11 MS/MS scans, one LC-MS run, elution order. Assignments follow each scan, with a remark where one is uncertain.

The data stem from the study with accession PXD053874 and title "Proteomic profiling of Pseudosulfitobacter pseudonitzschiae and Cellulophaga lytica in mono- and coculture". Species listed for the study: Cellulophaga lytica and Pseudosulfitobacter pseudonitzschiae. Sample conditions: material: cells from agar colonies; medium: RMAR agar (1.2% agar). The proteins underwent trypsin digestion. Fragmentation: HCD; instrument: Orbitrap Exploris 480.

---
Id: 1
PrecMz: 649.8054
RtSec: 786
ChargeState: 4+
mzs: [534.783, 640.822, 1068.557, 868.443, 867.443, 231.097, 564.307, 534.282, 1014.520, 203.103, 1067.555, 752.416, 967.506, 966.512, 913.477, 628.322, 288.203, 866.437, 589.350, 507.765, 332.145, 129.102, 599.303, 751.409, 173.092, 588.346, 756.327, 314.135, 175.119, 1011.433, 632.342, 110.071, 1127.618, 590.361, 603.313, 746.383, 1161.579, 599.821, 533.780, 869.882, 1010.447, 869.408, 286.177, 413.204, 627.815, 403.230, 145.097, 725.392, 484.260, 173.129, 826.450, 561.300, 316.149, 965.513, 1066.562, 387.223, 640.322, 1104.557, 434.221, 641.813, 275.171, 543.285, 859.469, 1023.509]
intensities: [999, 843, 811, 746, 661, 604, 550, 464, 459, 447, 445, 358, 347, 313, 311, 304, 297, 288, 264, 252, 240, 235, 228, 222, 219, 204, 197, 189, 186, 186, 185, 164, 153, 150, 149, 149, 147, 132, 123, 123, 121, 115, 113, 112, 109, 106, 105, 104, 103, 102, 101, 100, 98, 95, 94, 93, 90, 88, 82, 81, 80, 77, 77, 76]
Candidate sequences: {"HAEKDRSNSENQDPELSQEGLGR": "60%", "something else": "40%"}
Assigned peaks: 534.282 is y_10-H2O++, 1067.555 is y_10-H2O, 756.327 is b_13++, 175.119 is y_1, 110.071 is immonium H, 746.383 is y_7, 543.285 is y_10++, 859.469 is y_8
Likely also present: TETVDYGKVER, 2+, precursor 648.83. Ions: 231.097 is b_2, 332.145 is b_3, 403.230 is y_3, 588.346 is y_5, 751.409 is y_6, 866.437 is y_7, 965.513 is y_8, 1066.562 is y_9

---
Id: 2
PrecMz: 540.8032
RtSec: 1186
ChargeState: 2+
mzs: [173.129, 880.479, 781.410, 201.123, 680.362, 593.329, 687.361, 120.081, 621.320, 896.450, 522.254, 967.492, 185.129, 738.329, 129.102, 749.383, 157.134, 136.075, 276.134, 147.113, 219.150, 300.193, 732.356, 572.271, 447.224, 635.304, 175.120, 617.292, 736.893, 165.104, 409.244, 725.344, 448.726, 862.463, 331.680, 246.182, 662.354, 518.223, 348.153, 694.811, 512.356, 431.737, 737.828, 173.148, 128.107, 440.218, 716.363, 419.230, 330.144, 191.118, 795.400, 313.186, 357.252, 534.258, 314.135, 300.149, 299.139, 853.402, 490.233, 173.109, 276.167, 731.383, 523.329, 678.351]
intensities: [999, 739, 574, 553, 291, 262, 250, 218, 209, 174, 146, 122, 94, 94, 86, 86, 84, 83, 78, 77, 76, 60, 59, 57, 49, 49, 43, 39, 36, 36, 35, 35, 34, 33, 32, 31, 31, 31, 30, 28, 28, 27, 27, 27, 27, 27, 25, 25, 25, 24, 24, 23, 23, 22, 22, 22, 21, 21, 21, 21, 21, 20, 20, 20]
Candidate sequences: {"SIVTSPSYVK": "99%"}
Modifications: none; Precursor mass error: +5.2 ppm; Organism: Cellulophaga lytica
Assigned peaks: 173.129 is a_2, 880.479 is y_8, 781.410 is y_7, 201.123 is b_2, 680.362 is y_6, 593.329 is y_5, 129.102 is y_1-H2O, 136.075 is immonium Y, 147.113 is y_1, 300.193 is b_3, 447.224 is internal PSYV, 409.244 is y_3, 862.463 is y_8-H2O, 331.680 is y_6-H2O++, 246.182 is y_2, 662.354 is y_6-H2O, 348.153 is internal PSY, 431.737 is y_8-H2O++, 330.144 is internal PSY-H2O
Likely also present: IAFQVSSNSK, 2+, precursor 540.79. Ions: 185.129 is b_2, 522.254 is y_5, 621.320 is y_6, 749.383 is y_7, 896.450 is y_8, 967.492 is y_9

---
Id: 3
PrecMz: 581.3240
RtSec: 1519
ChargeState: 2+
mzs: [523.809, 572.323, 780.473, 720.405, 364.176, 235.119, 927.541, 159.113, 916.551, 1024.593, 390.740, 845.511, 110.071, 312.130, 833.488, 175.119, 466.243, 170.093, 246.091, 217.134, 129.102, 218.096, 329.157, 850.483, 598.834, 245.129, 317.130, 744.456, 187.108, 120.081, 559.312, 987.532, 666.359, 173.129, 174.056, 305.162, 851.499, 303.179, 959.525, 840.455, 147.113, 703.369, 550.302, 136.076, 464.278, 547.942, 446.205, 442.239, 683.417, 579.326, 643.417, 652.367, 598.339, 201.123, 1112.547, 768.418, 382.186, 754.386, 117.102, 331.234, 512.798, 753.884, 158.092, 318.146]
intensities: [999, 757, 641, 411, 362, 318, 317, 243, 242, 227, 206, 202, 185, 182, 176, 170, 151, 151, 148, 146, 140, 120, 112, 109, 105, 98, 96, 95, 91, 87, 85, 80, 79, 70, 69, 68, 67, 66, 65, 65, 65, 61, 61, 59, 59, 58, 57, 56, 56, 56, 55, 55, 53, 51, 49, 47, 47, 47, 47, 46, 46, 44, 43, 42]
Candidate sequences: {"DGRIPLSTFR": "99%"}
Modifications: none; Precursor mass error: +2.8 ppm; Organism: Cellulophaga lytica
Assigned peaks: 523.809 is y_9++, 572.323 is prec-H2O++, 720.405 is y_6, 312.130 is b_3-NH3, 833.488 is y_7, 175.119 is y_1, 329.157 is b_3, 120.081 is immonium F, 987.532 is b_9, 305.162 is y_2-NH3, 303.179 is y_5-H2O++, 959.525 is a_9, 840.455 is b_8, 703.369 is y_6-NH3, 442.239 is b_4, 652.367 is b_6, 158.092 is y_1-NH3

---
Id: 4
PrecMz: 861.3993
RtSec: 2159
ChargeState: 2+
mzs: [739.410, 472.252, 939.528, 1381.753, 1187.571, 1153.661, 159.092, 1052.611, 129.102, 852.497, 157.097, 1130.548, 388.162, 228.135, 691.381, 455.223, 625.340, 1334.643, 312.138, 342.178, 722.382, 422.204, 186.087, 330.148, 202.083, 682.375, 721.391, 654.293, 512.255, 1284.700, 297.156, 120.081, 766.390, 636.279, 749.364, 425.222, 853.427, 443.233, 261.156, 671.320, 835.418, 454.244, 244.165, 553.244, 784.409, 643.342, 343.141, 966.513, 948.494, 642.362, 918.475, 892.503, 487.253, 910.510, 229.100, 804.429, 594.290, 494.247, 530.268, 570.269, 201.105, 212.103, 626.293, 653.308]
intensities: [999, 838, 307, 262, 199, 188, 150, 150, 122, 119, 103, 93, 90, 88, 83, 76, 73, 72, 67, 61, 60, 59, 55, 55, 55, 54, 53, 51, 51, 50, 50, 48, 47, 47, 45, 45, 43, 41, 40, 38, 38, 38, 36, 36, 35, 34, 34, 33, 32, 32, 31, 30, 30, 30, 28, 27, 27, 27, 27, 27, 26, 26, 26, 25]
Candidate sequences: {"SNWFGPDNGFIDQPK": "90%"}
Modifications: none; Precursor mass error: -0.3 ppm; Organism: Cellulophaga lytica
Assigned peaks: 1187.571 is y_11, 159.092 is immonium W, 129.102 is y_1-H2O, 1130.548 is y_10, 388.162 is b_3, 1334.643 is y_12, 202.083 is b_2, 120.081 is immonium F, 244.165 is y_2, 918.475 is y_8, 487.253 is y_4, 804.429 is y_7, 594.290 is y_11++
Likely also present: GVANPMTISIPGIPNNK, 2+, precursor 861.96. Ions: 157.097 is b_2, 228.135 is b_3, 261.156 is y_2, 342.178 is b_4, 472.252 is y_4, 570.269 is b_6, 642.362 is y_6, 671.320 is b_7, 739.410 is y_7, 784.409 is b_8, 852.497 is y_8, 939.528 is y_9, 1052.611 is y_10, 1153.661 is y_11, 1284.700 is y_12, 1381.753 is y_13

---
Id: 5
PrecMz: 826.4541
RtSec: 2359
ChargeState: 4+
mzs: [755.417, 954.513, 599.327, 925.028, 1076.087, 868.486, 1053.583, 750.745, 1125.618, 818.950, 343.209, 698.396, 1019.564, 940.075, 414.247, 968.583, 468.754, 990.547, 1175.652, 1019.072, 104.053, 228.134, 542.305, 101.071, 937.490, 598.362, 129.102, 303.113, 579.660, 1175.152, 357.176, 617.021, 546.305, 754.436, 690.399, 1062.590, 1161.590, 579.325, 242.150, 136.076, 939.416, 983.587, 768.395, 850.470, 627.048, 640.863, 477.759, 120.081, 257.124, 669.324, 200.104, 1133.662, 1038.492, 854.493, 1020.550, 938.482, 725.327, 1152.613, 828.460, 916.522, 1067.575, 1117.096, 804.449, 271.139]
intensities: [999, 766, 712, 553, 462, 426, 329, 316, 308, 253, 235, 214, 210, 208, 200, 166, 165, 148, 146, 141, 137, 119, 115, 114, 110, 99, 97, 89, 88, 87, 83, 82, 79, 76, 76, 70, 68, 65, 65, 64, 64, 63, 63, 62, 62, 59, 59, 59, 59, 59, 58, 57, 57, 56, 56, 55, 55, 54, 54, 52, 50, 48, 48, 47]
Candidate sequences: {"GALDKIKLEPSQVQEVLMGNVVQAGVGQAPAR": "99%"}
Modifications: none; Precursor mass error: +1.7 ppm; Organism: Cellulophaga lytica
Assigned peaks: 755.417 is y_8, 954.513 is y_10, 599.327 is y_6, 925.028 is b_17++, 1076.087 is b_20++, 868.486 is b_16++, 1053.583 is y_11, 750.745 is b_21+++, 1125.618 is b_21++, 818.950 is b_15++, 343.209 is y_3, 698.396 is y_7, 414.247 is y_4, 968.583 is b_9, 990.547 is b_18++, 1175.652 is b_22++ 13C, 104.053 is immonium M, 228.134 is internal QV, 542.305 is y_5, 101.071 is a_2, 937.490 is y_10-NH3, 598.362 is b_6, 303.113 is internal MGN, 579.660 is b_16+++ 13C, 1175.152 is b_22++, 357.176 is b_4, 617.021 is b_17+++, 546.305 is b_15+++, 754.436 is b_14++, 690.399 is b_13++, 579.325 is b_16+++, 242.150 is b_3, 640.863 is b_12++, 477.759 is y_10++, 257.124 is internal QAG, 669.324 is internal PSQVQE, 200.104 is internal QA, 916.522 is b_17-NH3++, 1067.575 is b_20-NH3++, 1117.096 is b_21-NH3++, 271.139 is internal GNV

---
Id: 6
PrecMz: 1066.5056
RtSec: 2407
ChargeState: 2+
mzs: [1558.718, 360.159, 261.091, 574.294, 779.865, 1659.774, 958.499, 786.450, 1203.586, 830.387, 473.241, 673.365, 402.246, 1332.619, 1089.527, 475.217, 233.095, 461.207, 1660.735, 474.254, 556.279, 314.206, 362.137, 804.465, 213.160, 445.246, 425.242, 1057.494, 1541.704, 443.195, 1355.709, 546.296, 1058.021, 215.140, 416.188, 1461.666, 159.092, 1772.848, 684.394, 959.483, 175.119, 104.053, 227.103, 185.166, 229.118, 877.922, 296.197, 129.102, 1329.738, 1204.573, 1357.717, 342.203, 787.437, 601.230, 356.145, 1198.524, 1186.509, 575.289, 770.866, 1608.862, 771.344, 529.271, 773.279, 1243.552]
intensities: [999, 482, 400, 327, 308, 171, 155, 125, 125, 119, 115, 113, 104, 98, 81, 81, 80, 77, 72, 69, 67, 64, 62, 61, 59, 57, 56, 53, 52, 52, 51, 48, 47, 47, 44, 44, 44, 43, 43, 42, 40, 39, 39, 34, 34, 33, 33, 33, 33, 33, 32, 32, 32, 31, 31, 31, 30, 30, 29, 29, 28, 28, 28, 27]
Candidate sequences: {"MEVLTPEENMGDIVGDLNR": "99%"}
Modifications: none; Precursor mass error: +1.9 ppm; Organism: Cellulophaga lytica
Assigned peaks: 1558.718 is b_14, 360.159 is b_3, 261.091 is b_2, 574.294 is b_5, 779.865 is y_14++, 1659.774 is y_15, 958.499 is y_9, 786.450 is y_7, 1203.586 is y_11, 830.387 is y_15++, 473.241 is b_4, 673.365 is y_6, 402.246 is y_3, 1332.619 is y_12, 1089.527 is y_10, 233.095 is a_2, 556.279 is b_5-H2O, 314.206 is internal VLT, 213.160 is internal VL, 445.246 is a_4, 1057.494 is prec-H2O++, 1541.704 is b_14-NH3, 546.296 is a_5, 215.140 is internal LT, 1461.666 is y_13, 1772.848 is y_16, 175.119 is y_1, 104.053 is immonium M, 227.103 is internal PE, 185.166 is internal VL-CO, 229.118 is internal EV, 877.922 is y_16-H2O++, 296.197 is internal VLT-H2O, 342.203 is internal EVL, 601.230 is internal PEENM, 356.145 is internal PEE, 770.866 is y_14-H2O++, 771.344 is y_14-NH3++

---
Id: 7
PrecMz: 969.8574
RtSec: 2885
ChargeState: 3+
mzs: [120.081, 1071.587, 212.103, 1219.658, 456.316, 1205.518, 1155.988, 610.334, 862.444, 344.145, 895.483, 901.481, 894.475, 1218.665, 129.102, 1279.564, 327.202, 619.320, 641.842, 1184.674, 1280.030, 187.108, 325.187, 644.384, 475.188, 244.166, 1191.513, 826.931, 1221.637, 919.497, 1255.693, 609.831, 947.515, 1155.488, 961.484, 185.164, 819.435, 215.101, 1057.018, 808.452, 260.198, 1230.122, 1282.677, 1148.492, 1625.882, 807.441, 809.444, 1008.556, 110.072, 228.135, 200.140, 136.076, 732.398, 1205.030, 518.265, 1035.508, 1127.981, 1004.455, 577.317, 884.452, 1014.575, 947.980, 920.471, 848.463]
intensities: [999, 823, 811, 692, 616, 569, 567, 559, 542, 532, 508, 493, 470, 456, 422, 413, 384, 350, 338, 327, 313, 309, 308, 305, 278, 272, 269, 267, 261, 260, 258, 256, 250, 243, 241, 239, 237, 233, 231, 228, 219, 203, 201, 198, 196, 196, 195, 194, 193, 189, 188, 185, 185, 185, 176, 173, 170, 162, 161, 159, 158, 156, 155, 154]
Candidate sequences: {"VNGKEVYLIHEPMAAAIGIGLDIMQPK": "90%"}
Modifications: none; Precursor mass error: +3.6 ppm; Organism: Cellulophaga lytica
Assigned peaks: 1071.587 is y_10, 862.444 is b_16++, 901.481 is y_8, 129.102 is y_1-H2O, 327.202 is internal AAAI, 641.842 is b_11++, 1184.674 is y_11, 244.166 is y_2, 826.931 is b_15++, 1255.693 is y_12, 947.515 is b_18++, 1282.677 is b_11, 1625.882 is y_16, 110.072 is immonium H, 228.135 is internal GIG, 136.076 is immonium Y, 577.317 is b_10++, 884.452 is y_8-NH3, 1014.575 is y_9

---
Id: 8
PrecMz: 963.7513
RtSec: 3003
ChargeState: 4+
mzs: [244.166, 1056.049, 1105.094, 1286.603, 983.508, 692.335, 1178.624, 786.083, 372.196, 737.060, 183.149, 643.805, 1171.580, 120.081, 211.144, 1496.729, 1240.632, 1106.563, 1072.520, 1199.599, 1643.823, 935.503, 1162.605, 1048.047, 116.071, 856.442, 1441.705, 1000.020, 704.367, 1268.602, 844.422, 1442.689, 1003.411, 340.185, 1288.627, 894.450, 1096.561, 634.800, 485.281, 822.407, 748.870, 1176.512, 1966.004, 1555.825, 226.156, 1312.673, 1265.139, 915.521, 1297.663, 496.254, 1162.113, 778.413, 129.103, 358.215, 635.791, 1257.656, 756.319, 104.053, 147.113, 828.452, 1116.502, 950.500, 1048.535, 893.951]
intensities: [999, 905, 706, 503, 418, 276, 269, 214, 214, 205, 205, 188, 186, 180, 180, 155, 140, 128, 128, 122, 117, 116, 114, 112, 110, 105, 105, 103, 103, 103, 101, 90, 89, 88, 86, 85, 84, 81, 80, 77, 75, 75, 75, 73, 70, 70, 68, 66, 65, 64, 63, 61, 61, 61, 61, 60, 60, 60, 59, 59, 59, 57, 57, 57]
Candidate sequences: {"GLLGSQHYTDVDPIFPLENTVANLNIDMVGRIDPK": "90%"}
Modifications: none; Precursor mass error: +5.1 ppm; Organism: Cellulophaga lytica
Assigned peaks: 244.166 is y_2, 1105.094 is y_20++, 1286.603 is b_12, 692.335 is b_13++, 1178.624 is y_21++, 786.083 is y_21+++, 737.060 is y_20+++, 183.149 is internal PI-CO, 643.805 is b_12++, 1171.580 is b_11, 120.081 is immonium F, 211.144 is internal PI, 1496.729 is b_14, 1240.632 is y_11-NH3, 1072.520 is b_10, 1643.823 is b_15, 935.503 is y_17++, 1048.047 is y_19-NH3++, 856.442 is b_8, 1000.020 is y_18++, 1268.602 is b_12-H2O, 340.185 is internal PLE, 1096.561 is y_20-NH3++, 634.800 is b_12-H2O++, 822.407 is b_15++, 748.870 is b_14++, 1555.825 is y_14, 226.156 is y_2-H2O, 915.521 is y_8, 778.413 is y_14++, 129.103 is y_1-H2O, 358.215 is internal PIF, 1257.656 is y_11, 104.053 is immonium M, 147.113 is y_1

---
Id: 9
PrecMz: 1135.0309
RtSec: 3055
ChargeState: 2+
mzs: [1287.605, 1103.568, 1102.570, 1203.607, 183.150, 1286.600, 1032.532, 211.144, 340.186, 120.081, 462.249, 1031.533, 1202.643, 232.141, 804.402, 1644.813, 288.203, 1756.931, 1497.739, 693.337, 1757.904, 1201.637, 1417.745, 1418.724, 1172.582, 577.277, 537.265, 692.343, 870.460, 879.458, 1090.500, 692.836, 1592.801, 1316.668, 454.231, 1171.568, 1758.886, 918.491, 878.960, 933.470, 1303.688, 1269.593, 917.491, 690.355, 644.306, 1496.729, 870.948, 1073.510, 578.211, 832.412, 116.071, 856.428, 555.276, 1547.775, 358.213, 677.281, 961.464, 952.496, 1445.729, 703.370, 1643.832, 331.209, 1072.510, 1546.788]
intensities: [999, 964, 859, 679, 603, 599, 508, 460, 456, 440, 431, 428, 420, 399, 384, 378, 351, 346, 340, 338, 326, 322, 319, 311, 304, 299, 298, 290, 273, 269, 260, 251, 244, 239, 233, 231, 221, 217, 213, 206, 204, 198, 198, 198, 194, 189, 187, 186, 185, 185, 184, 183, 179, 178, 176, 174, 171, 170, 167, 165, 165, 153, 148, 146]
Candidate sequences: {"DAFDEVFEILEEEKGDDLR": "99%"}
Modifications: none; Precursor mass error: +1.7 ppm; Organism: Cellulophaga lytica
Assigned peaks: 1203.607 is y_10, 120.081 is immonium F, 288.203 is y_2, 1090.500 is y_9, 1592.801 is y_13, 1316.668 is y_11, 1073.510 is y_9-H2O 13C, 578.211 is b_5, 832.412 is y_7, 677.281 is b_6, 961.464 is y_8, 1445.729 is y_12, 703.370 is y_6, 1072.510 is y_9-H2O
Likely also present: GLLGSQHYTDVDPIFPLENTVANLNIDMVGR, 3+, precursor 1133.58. Ions: 232.141 is y_2, 331.209 is y_3, 462.249 is y_4, 577.277 is y_5, 804.402 is y_7, 856.428 is b_8, 917.491 is y_8, 1031.533 is y_9, 1102.570 is y_10, 1201.637 is y_11, 1286.600 is b_12

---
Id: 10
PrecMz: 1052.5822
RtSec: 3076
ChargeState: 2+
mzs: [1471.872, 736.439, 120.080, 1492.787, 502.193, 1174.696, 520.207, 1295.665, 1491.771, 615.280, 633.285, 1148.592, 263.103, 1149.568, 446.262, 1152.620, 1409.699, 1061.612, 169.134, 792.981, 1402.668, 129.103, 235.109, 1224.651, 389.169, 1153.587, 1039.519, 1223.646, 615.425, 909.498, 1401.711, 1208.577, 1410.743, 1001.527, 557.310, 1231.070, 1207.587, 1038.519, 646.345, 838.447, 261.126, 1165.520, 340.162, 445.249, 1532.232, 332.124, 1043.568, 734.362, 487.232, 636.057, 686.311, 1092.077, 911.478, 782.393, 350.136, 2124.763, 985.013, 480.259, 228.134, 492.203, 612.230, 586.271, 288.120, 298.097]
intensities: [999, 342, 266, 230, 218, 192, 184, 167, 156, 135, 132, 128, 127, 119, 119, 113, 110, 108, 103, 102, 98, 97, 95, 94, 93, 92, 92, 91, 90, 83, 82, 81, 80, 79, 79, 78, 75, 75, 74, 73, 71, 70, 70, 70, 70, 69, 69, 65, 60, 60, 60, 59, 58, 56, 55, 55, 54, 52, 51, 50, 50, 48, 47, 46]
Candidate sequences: {"SAETMLPTVISMLDKLAKR": "90%"}
Modifications: none; Precursor mass error: +3.2 ppm; Organism: Cellulophaga lytica
Assigned peaks: 1471.872 is y_13, 736.439 is y_13++, 502.193 is b_5-H2O, 1174.696 is y_10, 520.207 is b_5, 615.280 is b_6-H2O, 633.285 is b_6, 1061.612 is y_9, 792.981 is y_14++, 389.169 is b_4, 615.425 is y_5, 445.249 is internal ISML, 1043.568 is prec-H2O++, 288.120 is b_3

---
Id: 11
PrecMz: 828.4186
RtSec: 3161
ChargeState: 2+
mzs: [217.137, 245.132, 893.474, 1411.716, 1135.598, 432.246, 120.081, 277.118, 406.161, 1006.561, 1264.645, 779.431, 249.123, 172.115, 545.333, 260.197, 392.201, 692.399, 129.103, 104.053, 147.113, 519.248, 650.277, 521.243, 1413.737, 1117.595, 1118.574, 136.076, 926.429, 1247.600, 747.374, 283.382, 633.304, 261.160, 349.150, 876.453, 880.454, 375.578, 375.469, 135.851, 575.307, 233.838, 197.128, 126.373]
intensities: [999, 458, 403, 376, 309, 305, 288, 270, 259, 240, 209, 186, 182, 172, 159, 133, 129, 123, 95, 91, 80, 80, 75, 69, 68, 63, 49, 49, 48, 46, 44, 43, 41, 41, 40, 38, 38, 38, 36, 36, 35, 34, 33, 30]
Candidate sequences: {"MIFEEINSFIGDLK": "90%"}
Modifications: none; Precursor mass error: -3.0 ppm; Organism: Cellulophaga lytica
Assigned peaks: 217.137 is a_2, 245.132 is b_2, 893.474 is y_8, 1411.716 is y_12, 1135.598 is y_10, 432.246 is y_4, 120.081 is immonium F, 277.118 is internal FE, 406.161 is internal FEE, 1006.561 is y_9, 1264.645 is y_11, 779.431 is y_7, 249.123 is internal FE-CO, 545.333 is y_5, 260.197 is y_2, 392.201 is b_3, 692.399 is y_6, 129.103 is y_1-H2O, 104.053 is immonium M, 147.113 is y_1, 519.248 is internal IFEE, 521.243 is b_4, 1117.595 is y_10-H2O, 1118.574 is y_10-NH3, 261.160 is internal IF, 349.150 is internal NSF, 876.453 is y_8-NH3